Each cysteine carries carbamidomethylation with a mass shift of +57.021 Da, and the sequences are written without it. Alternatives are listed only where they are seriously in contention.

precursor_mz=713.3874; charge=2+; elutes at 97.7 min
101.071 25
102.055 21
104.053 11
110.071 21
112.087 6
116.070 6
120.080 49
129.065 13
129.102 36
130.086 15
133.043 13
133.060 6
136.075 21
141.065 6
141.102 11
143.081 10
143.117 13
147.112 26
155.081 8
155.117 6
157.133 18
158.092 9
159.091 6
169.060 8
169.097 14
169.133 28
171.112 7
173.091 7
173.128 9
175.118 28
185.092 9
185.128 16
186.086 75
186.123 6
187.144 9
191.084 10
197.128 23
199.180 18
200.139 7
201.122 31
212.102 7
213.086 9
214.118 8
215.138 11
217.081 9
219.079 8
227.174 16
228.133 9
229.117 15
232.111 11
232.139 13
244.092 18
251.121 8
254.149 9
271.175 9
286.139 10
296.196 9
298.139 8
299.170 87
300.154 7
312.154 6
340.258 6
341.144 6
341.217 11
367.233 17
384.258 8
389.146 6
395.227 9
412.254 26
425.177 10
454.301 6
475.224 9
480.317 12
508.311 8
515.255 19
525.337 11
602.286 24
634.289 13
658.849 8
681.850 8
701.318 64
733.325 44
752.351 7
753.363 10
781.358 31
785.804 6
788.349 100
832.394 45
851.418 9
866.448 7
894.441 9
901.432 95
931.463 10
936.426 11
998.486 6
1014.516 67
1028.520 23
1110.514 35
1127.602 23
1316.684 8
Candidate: ANLLLLSPENEGR (99%)
Molecular formula: C61H104N18O21
Share of listed intensity explained: 40%
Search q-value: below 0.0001
Protein match: Nardilysin b (N-arginine dibasic convertase) (NRDC, A0A671VPY5)
Species: Sparus aurata
Measured neutral mass: 1424.760 Da
Order taken from the database: A1-N2, P8-E9, N10-E11
Identified fragments:
- y(7), 788.35
- y(8), 901.43
- b(3), 299.17
- b(2), 186.09
- y(9), 1014.52
- y(6), 701.32
- y(1), 175.12
- b(4), 412.25
- y(10), 1127.60
- Imm-E, 102.06
- y(2), 232.14
- b(5), 525.34
- internal NLL, 341.22
- a(3), 271.18
- a(2), 158.09
- b(4)-NH3, 395.23
- y(4), 475.22
- b(5)-NH3, 508.31
- b(2)-NH3, 169.06
- a(4), 384.26
- internal NLLL, 454.30
- internal LLL, 340.26
- internal PEN, 341.14
- Imm-R-NH3, 112.09
Likely also present: RYEQGFITDPVVMSPNER, charge 3, m/z 713.35; its peaks: y(4) 515.26, y(5) 602.29, b(5) 634.29, y(6) 733.33, b(6) 781.36, y(7) 832.39, b(7) 894.44, y(8) 931.46, y(9) 1028.52, b(9) 1110.51

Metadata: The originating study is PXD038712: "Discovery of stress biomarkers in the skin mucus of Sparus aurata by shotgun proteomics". The biological material was derived from Sparus aurata. Recorded for this sample: material: skin mucus; treatment: hypoxia. Proteolytic enzyme: trypsin. For these measurements the instrument was Q Exactive.